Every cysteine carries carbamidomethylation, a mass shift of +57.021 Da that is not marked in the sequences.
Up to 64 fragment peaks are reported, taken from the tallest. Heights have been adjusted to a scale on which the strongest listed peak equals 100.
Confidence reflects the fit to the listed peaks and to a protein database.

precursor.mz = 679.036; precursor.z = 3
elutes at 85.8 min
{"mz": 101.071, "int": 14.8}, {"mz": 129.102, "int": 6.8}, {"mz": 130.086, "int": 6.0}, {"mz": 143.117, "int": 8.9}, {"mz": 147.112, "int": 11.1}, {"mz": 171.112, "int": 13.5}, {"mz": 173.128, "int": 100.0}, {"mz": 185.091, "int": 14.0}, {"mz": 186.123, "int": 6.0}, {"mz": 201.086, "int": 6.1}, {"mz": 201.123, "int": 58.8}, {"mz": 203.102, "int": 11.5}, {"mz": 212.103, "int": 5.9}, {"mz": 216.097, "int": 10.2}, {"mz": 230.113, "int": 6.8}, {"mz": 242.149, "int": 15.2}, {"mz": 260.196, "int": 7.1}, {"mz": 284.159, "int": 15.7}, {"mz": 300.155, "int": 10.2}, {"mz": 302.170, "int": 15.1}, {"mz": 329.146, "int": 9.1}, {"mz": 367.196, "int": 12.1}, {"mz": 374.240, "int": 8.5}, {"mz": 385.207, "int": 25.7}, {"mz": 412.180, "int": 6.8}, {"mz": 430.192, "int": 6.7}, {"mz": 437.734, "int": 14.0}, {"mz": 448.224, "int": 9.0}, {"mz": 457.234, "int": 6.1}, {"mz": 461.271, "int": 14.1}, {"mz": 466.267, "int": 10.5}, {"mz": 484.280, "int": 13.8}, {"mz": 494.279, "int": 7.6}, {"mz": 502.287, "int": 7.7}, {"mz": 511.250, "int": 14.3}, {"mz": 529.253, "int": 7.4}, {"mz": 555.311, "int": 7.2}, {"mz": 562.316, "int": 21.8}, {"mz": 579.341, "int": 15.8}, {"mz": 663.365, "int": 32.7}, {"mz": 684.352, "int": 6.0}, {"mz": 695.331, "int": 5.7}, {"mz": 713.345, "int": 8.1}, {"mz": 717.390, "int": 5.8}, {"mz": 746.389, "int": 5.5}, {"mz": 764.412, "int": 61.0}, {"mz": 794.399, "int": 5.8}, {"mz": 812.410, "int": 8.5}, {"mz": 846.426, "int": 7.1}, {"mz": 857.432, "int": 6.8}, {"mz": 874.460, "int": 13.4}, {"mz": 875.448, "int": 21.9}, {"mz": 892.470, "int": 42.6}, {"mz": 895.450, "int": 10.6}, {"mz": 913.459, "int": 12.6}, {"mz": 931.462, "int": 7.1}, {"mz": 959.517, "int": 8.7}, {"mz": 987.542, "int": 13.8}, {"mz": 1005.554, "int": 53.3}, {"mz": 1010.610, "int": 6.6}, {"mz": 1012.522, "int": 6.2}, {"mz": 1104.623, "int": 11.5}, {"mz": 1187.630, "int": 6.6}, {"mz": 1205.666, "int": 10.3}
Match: SLTTVAEQTVLQTTTSNLK, 99%
Mods: none; Formula: C86H151N23O33; Theoretical neutral mass: 2034.0845 Da; Bond coverage: 14 of 18; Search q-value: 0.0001; Protein: Uncharacterized protein (MARPO_0030s0080, A0A2R6X8C9); Protein's organism: Marchantia polymorpha; Residues whose order the peaks leave open: S1-L2, T4-V5, A6-Q8
Interpreted peaks: 173.13 a2, 764.41 y7, 201.12 b2, 1005.55 y9, 892.47 y8, 663.37 y6, 385.21 b4-H2O, 875.45 y8-NH3, 562.32 y5, 284.16 b3-H2O, 242.15 int LQ, 302.17 b3, 101.07 imm. Q, 461.27 y4, 437.73 y8-H2O 2+, 185.09 int TT-H2O, 987.54 y9-H2O, 484.28 b5-H2O, 171.11 int VA, 874.46 y8-H2O, 913.46 b9-H2O, 1104.62 y10, 203.10 int TT, 147.11 y1, 1205.67 y11, 300.16 int VAE, 329.15 int AEQ, 143.12 int VA-CO, 374.24 y3, 812.41 b8-H2O, 502.29 b5, 494.28 y9-H2O 2+, 555.31 b6-H2O, 260.20 y2, 931.46 b9, 129.10 y1-H2O, 230.11 int QT, 430.19 int AEQT, 1012.52 b10-H2O, 201.09 int AE, 130.09 y1-NH3, 684.35 b7-H2O, 212.10 int QT-H2O

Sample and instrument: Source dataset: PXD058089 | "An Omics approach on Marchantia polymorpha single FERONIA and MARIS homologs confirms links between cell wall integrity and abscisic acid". The material is from Marchantia polymorpha. Digestion protease: trypsin. Instrument = Q Exactive Plus; fragmentation = HCD.